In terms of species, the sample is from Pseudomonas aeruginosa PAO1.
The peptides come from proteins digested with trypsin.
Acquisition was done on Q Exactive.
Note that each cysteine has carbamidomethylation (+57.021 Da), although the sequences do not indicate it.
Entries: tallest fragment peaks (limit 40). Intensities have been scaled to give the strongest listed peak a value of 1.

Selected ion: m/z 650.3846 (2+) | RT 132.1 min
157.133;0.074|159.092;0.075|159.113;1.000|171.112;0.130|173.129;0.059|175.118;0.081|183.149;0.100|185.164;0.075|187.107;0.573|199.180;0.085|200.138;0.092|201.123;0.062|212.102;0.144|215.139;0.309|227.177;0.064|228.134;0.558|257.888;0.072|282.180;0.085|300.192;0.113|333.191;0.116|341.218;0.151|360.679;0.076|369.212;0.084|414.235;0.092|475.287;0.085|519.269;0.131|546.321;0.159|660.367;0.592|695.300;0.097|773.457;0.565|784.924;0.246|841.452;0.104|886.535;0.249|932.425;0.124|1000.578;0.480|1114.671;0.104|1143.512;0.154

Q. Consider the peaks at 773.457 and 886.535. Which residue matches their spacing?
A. Observed 113.078, residue mass 113.084, matched to leucine or isoleucine (L/I).

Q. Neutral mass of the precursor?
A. Mass (neutral) 1298.755 Da, computed as (m/z − 1.00728) × 2.

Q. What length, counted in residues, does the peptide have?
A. The peptide has 12 residues.

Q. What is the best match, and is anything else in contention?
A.
1) SVINLINAQSIK	99%

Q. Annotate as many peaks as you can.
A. 475.287 y4; 546.321 y5; 660.367 y6; 773.457 y7; 886.535 y8; 1000.578 y9; 187.107 b2; 300.192 b3; 414.235 b4; 282.180 b3-H2O; 159.113 a2; 173.129 internal SI-CO; 199.180 internal LI-CO; 200.138 internal IN-CO; 201.123 internal SI; 227.177 internal LI; 228.134 internal IN; 341.218 internal INL

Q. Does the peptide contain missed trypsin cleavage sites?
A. No site was missed.

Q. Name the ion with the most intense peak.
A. That peak, m/z 159.113, is a2: the first 2 residues (SV), charge 1+, minus CO.